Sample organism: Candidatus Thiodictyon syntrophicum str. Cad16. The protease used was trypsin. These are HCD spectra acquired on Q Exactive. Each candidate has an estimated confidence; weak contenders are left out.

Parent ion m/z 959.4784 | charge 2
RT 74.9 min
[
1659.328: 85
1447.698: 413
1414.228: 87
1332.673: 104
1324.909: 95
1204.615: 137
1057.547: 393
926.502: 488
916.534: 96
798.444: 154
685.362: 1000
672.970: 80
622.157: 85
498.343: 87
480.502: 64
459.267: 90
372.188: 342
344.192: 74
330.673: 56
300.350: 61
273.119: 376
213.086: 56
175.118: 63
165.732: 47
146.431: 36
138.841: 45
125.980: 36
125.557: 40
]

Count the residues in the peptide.
The peptide is 18 residues long.

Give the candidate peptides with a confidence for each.
SGQVVDQFMGALPEGQVR
Est. probability: 0.99

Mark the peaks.
175.118 (y1); 273.119 (b3); 344.192 (a4); 372.188 (b4); 459.267 (y4); 685.362 (y6); 798.444 (y7); 926.502 (y9); 1057.547 (y10); 1204.615 (y11); 1332.673 (y12); 1447.698 (y13)